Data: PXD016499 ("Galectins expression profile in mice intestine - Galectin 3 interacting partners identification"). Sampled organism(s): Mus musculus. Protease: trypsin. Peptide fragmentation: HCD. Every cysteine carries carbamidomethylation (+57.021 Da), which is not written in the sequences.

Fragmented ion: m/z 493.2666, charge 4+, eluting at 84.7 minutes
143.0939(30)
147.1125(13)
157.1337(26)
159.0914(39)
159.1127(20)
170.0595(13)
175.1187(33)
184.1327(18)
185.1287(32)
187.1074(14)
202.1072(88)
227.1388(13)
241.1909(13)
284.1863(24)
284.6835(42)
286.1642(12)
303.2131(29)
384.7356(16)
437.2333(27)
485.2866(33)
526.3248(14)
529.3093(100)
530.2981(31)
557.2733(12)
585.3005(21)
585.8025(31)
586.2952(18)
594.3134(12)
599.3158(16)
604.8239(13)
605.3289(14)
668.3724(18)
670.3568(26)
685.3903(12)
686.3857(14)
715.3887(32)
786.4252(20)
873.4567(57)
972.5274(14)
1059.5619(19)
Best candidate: LAEWVAIQSVSAWPEKR
ID confidence: 0.99
PTMs: none
Formula: C91H140N24O25
Calculated monoisotopic mass: 1969.0421 Da
Protein match: Cytosolic non-specific dipeptidase (Cndp2, Q9D1A2)
Identified fragments: y4+ (529.3093), y7+ (873.4567), imm. W (159.0914), y1+ (175.1187), b2+ (185.1287), y5+ (715.3887), y10-NH3++ (585.8025), y2+ (303.2131), y7++ (437.2333), a2+ (157.1337), b6+ (670.3568), y10-H2O++ (585.3005), internal SV-CO (159.1127), y6+ (786.4252), y9+ (1059.5619), b5+ (599.3158), y8+ (972.5274), internal SV (187.1074), y10++ (594.3134)